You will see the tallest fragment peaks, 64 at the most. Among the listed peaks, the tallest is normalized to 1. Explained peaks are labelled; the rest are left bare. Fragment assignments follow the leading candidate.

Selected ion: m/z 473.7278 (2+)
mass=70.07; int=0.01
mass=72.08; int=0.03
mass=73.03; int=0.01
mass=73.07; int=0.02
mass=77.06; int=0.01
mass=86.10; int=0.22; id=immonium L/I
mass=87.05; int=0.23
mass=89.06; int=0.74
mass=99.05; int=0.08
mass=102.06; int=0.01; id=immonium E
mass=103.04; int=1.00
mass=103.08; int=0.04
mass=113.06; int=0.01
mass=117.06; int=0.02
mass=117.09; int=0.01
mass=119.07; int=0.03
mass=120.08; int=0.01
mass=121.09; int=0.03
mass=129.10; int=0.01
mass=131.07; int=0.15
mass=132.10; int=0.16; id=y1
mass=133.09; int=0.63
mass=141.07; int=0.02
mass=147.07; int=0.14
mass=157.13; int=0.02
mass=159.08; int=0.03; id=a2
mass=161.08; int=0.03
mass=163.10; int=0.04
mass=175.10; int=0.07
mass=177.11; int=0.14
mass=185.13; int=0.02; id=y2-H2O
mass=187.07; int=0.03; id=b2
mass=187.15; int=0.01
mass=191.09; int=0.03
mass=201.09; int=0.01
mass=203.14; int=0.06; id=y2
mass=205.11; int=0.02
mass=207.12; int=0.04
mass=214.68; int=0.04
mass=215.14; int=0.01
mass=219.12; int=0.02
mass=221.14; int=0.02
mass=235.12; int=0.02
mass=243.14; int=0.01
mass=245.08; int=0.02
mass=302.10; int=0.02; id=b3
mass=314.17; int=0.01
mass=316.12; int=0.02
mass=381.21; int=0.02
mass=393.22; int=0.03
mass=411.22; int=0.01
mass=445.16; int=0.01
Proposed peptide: GEDEAELAL
Match probability: 90%
Matched intensity: 13%; Bonds covered: 4 of 8; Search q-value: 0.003; Protein match: Microtubule-associated protein 1S (MAP1S, Q66K74); Organism: Homo sapiens; Order not fixed by the main ion series: G1-E2, E4-L7

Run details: The sample derives from Homo sapiens. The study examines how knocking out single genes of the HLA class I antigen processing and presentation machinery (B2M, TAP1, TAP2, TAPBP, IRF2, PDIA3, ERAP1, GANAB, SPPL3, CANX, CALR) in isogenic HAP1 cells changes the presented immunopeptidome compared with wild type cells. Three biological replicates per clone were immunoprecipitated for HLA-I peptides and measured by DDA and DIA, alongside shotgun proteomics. Experimental condition: strain: HAP1; material: cultured cells; extract: HLA class I immunopeptides (W6/32 immunoprecipitation). A protease was not used on the sample before the peptides were measured. Fragmentation: HCD; instrument: Q Exactive HF.